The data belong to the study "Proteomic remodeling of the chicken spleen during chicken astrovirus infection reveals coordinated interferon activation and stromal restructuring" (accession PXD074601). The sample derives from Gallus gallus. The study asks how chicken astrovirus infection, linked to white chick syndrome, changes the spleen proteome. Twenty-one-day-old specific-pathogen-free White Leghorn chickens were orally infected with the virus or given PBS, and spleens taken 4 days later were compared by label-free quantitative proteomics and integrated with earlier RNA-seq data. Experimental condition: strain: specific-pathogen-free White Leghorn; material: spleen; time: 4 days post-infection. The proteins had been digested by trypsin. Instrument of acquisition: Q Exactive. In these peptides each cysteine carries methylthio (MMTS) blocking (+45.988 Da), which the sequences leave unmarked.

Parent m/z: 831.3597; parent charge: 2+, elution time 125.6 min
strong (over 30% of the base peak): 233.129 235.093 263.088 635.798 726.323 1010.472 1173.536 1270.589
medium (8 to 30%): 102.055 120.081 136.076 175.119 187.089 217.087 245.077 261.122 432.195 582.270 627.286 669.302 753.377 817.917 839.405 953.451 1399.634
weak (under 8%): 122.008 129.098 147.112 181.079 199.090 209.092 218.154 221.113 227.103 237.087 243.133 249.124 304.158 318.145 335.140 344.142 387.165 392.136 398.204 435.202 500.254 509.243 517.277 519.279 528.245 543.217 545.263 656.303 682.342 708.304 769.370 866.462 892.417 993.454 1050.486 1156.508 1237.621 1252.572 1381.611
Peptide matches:
* CLEPYGNLGSFMER (0.99)
Modified residues: only the fixed ones
Calculated mass: 1660.7048 Da
Matched intensity: 80%
Bond coverage: 12 of 13
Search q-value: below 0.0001
Taxon: Gallus gallus
Measured neutral mass: 1660.705 Da
Order not fixed by the main ion series: C1-L2
Identified fragments:
102.055: Imm-E
120.081: Imm-F
122.008: a1
136.076: Imm-Y
175.119: y1
209.092: int EP-H2O
227.103: int EP
233.129: int PY-CO
235.093: a2
243.133: int LE
245.077: b2-H2O
261.122: int PY
263.088: b2
304.158: y2
318.145: int PYG
435.202: y3
582.270: y4
627.286: y11-NH3++
635.798: y11++
669.302: y5
726.323: y6
839.405: y7
953.451: y8
993.454: y9-NH3
1010.472: y9
1156.508: y10-NH3
1173.536: y10
1252.572: y11-H2O
1270.589: y11
1381.611: y12-H2O
1399.634: y12